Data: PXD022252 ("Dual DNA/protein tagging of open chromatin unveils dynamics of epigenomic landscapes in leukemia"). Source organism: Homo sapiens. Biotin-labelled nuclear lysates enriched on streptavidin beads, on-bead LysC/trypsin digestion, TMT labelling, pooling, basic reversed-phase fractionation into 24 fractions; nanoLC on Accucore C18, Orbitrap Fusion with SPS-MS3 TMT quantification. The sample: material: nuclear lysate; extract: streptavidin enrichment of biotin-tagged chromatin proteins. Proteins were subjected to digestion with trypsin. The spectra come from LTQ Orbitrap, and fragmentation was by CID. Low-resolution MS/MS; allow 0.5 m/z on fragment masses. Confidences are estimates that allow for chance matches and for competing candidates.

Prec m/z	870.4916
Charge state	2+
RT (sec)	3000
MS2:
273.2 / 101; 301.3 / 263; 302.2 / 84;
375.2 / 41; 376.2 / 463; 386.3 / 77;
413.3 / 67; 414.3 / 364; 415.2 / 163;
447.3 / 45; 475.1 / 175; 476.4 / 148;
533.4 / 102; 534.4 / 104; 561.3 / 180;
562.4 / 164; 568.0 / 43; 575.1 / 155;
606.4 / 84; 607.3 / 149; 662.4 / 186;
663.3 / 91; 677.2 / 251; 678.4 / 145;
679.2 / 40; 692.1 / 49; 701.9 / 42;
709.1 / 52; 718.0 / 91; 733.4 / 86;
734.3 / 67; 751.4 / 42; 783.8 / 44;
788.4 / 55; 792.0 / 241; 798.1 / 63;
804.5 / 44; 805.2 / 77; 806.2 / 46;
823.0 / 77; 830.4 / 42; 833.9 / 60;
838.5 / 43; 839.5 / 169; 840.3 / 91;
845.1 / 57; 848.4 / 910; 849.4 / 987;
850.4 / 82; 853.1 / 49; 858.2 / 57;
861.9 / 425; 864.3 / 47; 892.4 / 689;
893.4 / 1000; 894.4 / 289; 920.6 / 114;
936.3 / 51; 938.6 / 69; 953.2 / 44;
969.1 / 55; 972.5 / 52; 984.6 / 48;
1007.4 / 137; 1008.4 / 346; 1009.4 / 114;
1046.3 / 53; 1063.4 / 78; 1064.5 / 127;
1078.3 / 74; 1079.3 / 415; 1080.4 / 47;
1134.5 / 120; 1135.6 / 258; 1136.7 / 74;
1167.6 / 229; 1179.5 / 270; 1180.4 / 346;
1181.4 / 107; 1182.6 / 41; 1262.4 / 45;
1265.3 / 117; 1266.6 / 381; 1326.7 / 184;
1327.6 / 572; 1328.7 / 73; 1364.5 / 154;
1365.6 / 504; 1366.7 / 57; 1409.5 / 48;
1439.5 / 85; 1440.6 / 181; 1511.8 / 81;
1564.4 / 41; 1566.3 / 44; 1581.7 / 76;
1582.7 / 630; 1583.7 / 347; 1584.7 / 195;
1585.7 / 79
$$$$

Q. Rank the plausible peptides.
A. [TMT6plex]-ALFTADSQAMVK[TMT6plex]
Confidence in the match: 0.99
Other possibilities: none in contention

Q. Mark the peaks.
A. 273.2 = a1, 301.3 = b1, 376.2 = y1, 386.3 = a2, 414.3 = b2, 533.4 = a3, 561.3 = b3, 606.4 = y3, 662.4 = b4, 663.3 = b4 iso1, 733.4 = b5, 788.4 = y5-17, 830.4 = b6-18, 848.4 = b6, 892.4 = y6, 1007.4 = y7, 1063.4 = b8, 1134.5 = b9, 1179.5 = y9, 1326.7 = y10, 1364.5 = b11

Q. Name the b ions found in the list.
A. b1, b2, b3, b4, b5, b6, b8, b9 and b11.

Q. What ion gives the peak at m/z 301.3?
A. m/z 301.3 represents b1, namely the first residue (A), charge 1+.